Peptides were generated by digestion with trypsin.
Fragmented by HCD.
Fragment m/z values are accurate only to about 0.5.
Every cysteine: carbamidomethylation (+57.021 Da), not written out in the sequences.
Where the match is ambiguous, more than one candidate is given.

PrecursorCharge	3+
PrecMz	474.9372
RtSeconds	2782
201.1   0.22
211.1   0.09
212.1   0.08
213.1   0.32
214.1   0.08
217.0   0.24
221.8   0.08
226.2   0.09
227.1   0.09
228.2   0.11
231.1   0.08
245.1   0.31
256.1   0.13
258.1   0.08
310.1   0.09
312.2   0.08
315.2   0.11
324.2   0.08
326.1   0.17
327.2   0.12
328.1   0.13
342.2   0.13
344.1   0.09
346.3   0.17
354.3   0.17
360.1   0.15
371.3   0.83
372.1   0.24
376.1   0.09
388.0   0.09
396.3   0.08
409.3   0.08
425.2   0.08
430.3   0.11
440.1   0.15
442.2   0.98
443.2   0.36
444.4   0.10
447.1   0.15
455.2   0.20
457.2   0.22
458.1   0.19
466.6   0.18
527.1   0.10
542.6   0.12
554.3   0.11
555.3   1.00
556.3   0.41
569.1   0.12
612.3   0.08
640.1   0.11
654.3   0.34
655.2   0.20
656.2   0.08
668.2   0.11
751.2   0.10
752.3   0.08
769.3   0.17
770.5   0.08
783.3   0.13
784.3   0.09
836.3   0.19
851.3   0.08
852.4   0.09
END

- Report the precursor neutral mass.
  Evaluating 3 × (m/z − 1.00728) gives 1421.790 Da.

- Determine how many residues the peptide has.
  Residue count: 13.

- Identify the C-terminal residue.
  That is arginine (R).

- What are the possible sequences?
  SLNPDLEVIAPVR
Chance of being right: 99%

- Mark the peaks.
  555.3 -> y_5, 442.2 -> y_4, 371.3 -> y_3, 556.3 -> y_5 isotope, 443.2 -> y_4 isotope, 654.3 -> y_6, 372.1 -> y_3 isotope, 201.1 -> b_2, 769.3 -> b_7, 256.1 -> y_2-H2O, 315.2 -> b_3, 425.2 -> y_4-NH3, 221.8 -> y_4++, 770.5 -> b_7 isotope, 851.3 -> b_8-NH3

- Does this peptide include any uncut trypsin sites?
  Zero missed sites.